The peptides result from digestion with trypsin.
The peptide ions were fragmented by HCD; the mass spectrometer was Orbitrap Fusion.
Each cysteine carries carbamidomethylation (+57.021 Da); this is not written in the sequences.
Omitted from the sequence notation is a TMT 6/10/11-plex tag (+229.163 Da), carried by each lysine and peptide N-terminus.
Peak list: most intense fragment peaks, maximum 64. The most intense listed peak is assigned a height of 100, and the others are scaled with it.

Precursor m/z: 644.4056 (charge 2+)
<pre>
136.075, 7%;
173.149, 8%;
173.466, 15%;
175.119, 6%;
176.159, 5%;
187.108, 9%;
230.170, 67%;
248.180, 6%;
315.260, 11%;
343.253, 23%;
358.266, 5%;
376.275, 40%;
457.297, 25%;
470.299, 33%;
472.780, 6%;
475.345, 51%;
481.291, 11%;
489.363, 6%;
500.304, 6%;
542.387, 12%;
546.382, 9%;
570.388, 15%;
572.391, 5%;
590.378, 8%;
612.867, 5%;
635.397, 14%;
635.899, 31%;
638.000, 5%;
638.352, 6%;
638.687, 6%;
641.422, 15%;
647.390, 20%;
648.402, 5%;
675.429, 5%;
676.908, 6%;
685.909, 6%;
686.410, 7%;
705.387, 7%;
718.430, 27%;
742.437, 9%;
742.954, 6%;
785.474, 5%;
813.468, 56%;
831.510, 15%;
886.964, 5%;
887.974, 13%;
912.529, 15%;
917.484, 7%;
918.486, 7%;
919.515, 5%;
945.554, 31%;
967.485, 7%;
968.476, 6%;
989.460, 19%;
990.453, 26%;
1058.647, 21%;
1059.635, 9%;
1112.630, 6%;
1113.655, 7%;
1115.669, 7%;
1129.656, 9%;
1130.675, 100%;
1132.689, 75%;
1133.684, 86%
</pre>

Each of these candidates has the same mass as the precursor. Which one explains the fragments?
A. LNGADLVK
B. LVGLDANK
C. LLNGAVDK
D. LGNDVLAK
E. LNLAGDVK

The answer is E. Matching b and y ions: 8 for A, 4 for B, 7 for C, 4 for D and 13 for E.

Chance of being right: 99%
Peaks accounted for: 230.170 whole tag, 315.260 a(1), 343.253 b(1), 358.266 y(1)-H2O, 376.275 y(1), 457.297 b(2), 475.345 y(2), 542.387 a(3), 570.388 b(3), 590.378 y(3), 635.397 prec-H2O^2+, 635.899 prec-NH3^2+, 641.422 b(4), 647.390 y(4), 718.430 y(5), 785.474 a(6), 813.468 b(6), 831.510 y(6), 912.529 b(7), 945.554 y(7)